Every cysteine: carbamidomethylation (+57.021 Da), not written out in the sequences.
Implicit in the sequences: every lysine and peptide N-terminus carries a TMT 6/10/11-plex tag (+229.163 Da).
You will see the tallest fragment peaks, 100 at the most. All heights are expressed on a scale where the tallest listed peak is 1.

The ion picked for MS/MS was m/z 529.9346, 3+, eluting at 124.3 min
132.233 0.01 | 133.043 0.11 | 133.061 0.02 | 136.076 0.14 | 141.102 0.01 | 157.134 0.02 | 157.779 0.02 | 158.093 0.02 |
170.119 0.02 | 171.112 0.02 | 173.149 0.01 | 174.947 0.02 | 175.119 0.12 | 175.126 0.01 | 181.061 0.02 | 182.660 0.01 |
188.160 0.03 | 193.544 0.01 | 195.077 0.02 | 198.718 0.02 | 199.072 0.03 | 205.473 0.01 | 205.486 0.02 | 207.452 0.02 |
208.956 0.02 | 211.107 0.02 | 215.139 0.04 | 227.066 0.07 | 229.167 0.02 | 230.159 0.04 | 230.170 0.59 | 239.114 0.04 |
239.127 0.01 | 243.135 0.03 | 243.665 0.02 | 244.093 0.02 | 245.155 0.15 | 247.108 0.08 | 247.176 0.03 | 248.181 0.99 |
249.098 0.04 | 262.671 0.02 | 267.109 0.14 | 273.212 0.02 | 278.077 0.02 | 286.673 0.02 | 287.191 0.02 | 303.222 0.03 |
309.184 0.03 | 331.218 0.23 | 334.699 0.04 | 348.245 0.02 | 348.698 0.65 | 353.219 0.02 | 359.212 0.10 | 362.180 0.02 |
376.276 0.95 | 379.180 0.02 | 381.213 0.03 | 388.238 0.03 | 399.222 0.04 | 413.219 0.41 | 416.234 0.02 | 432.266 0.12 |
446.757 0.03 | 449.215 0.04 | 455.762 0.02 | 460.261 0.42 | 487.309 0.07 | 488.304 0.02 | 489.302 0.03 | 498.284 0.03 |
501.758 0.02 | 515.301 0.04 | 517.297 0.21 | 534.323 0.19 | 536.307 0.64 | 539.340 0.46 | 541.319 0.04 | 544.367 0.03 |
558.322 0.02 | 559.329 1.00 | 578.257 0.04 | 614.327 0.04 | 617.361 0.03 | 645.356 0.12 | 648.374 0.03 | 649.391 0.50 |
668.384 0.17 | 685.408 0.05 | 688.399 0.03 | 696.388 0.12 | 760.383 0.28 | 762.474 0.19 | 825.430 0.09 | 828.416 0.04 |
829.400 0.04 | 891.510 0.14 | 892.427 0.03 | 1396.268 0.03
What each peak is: Imm-C(cam) at 133.043; Imm-Y at 136.076; whole tag at 230.170; a_1+ at 303.222; b_1+ at 331.218; y_1+ at 376.276; a_2+ at 489.302; b_2+ at 517.297; y_2+ at 539.340; a_3+ at 617.361; b_3+ at 645.356; y_3+ at 668.384; b_4+ at 760.383; y_4+ at 828.416
What it could be:
- TWQDCEYK, confident
Formula: C65[13C]8H108N14[15N]2O21S
Error: +0.9 ppm
Matched intensity: 30%
Bond coverage: 7 of 7
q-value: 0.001

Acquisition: Sample species: Homo sapiens. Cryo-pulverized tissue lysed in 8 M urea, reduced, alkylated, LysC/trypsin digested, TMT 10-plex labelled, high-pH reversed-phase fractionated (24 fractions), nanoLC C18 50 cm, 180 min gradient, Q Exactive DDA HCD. Digestion of the proteins employed trypsin. Instrument: Q Exactive, HCD.